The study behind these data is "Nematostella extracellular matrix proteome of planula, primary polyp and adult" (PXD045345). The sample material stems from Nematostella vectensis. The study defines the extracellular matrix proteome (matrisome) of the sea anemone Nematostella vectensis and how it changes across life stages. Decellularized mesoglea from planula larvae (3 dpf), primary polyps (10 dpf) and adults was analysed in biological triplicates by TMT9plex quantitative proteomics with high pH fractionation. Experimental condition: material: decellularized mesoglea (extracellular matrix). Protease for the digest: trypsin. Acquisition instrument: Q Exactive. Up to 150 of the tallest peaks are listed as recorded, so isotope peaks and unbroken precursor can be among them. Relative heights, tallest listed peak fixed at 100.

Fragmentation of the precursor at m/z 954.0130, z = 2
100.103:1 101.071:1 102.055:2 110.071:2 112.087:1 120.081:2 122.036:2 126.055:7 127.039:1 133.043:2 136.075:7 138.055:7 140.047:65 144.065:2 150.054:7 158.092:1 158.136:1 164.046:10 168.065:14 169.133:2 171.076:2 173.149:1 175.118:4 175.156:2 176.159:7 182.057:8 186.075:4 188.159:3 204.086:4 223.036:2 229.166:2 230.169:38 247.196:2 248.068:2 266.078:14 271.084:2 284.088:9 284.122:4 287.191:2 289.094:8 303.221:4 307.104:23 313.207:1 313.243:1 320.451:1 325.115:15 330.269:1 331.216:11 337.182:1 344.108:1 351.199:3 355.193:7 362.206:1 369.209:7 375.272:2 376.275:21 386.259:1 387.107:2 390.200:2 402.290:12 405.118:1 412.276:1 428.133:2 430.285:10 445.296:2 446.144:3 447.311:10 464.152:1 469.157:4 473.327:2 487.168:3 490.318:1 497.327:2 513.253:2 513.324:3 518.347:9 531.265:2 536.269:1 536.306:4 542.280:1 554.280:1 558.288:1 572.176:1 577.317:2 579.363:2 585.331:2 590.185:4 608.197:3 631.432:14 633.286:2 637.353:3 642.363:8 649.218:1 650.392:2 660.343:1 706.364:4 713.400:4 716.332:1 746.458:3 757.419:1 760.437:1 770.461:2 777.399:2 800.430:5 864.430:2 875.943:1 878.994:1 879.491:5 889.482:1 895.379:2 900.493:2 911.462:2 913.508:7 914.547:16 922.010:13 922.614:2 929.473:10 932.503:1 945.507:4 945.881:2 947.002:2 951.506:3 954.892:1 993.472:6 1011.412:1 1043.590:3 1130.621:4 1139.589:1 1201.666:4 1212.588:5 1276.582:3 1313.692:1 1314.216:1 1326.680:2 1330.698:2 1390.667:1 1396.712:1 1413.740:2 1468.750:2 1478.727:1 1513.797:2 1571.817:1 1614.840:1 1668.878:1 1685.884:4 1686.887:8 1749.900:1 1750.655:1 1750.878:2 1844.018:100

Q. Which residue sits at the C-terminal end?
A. Residue: lysine (K).

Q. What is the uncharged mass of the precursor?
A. 1906.011 Da, where the mass equals 2 times (m/z − 1.00728).

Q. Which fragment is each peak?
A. 376.275: y1+ +K[+229.1629]; 447.311: y2+ +A; 518.347: y3+ +A; 631.432: y4+ +I; 746.458: y5+ +D; 914.547: y7+ +PA; 1043.590: y8+ +E; 1130.621: y9+ +S; 1201.666: y10+ +A; 1330.698: y11+ +E; 331.216: b1+ +[+229.1629]-T; 430.285: b2+ +V; 577.317: b3+ +M[+15.9949]; 706.364: b4+ +E; 777.399: b5+ +A; 864.430: b6+ +S; 993.472: b7+ +E; 1276.582: b10+ +PAD; 1413.740: y12-CH4SO+; 412.276: b2-H2O+; 513.324: b3-CH4SO+; 642.363: b4-CH4SO+; 713.400: b5-CH4SO+; 800.430: b6-CH4SO+; 929.473: b7-CH4SO+; 1212.588: b10-CH4SO+; 1396.712: b12-CH4SO+; 303.221: a1+; 402.290: a2+; 922.010: p-CH4SO++; 284.122: internal PAD; 102.055: imm E; 230.169: intact tag

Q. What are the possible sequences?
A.
- [+229.1629]-TVM[+15.9949]EASEPADIAAK[+229.1629] (prob. 99%)

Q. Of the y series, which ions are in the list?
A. y1, y2, y3, y4, y5, y7, y8, y9, y10 and y11.

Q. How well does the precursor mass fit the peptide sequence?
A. By calculation the m/z is 954.0134, which means an error of -0.5 ppm.

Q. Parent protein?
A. 2-hydroxyacyl-CoA lyase 2 (NEMVEDRAFT_v1g168076, A7S9N4), residues 390 to 403.

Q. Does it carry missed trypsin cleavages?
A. No missed cleavages.